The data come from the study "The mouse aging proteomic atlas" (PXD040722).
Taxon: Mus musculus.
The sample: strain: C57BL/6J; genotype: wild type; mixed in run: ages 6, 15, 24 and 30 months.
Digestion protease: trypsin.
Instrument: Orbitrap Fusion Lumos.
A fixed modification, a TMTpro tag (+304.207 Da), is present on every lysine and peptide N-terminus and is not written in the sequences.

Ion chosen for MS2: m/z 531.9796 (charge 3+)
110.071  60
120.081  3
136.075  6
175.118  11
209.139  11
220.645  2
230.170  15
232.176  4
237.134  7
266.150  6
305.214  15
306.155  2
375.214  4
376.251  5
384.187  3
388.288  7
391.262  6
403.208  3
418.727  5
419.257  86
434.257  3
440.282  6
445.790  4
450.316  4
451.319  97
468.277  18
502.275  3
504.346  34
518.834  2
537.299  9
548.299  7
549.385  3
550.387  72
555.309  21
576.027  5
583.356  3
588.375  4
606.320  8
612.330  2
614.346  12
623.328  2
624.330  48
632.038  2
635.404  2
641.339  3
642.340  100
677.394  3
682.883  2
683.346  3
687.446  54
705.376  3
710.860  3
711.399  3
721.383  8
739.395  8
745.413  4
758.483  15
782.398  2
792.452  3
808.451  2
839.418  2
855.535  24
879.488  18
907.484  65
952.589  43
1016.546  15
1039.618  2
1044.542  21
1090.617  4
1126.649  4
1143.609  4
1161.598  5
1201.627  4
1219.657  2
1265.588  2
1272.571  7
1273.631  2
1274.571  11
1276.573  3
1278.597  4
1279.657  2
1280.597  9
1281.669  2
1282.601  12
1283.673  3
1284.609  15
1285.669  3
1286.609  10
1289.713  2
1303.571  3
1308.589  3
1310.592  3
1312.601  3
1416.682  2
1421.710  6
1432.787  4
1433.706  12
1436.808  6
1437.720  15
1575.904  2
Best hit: YSSPPAHVK
Assignment confidence: 99%
Alternatives: none
Calculated mass: 1592.9172 Da
Matched intensity: 65%
Cleavages seen: 8 of 8
Observed mass: 1592.917 Da
Annotation:
110.071	imm. H
136.075	imm. Y
209.139	HV-CO internal
237.134	HV internal
266.150	PPA internal
305.214	cleaved tag
306.155	PAH internal
403.208	PPAH internal
440.282	a1
451.319	y1
468.277	b1
502.275	PPAHV internal
537.299	b2-H2O
550.387	y2
555.309	b2
614.346	a3
624.330	b3-H2O
642.340	b3
687.446	y3
711.399	a4
721.383	b4-H2O
739.395	b4
758.483	y4
855.535	y5
879.488	a6
907.484	b6
952.589	y6
1016.546	a7
1039.618	y7
1044.542	b7
1126.649	y8
1143.609	b8